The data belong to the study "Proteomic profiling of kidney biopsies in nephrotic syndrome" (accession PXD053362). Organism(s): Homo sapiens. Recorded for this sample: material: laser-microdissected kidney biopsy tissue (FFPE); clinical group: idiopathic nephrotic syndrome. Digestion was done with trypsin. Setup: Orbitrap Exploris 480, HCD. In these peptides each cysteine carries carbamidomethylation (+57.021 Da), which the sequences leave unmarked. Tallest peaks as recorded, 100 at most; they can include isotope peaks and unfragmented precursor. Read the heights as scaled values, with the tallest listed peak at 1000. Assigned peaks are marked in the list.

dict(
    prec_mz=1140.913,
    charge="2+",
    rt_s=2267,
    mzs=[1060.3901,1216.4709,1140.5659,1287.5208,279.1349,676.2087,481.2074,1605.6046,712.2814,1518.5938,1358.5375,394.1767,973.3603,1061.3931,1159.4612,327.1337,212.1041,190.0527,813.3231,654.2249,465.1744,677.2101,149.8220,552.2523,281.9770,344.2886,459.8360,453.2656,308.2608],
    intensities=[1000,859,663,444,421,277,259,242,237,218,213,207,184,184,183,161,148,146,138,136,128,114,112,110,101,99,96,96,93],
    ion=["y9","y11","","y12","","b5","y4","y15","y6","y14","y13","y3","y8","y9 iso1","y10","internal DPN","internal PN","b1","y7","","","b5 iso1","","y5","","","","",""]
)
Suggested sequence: (+42.01)-M(+15.99)DPNCSCAAGVSCTCASSCK [99%]
Share of listed intensity explained: 73%
From protein: Isoform 2 of Metallothionein-1G (MT1G, P13640-2)
Protein positions: 1-20
Precursor neutral mass: 2279.811 Da
Order taken from the database: D2-C5, S18-K20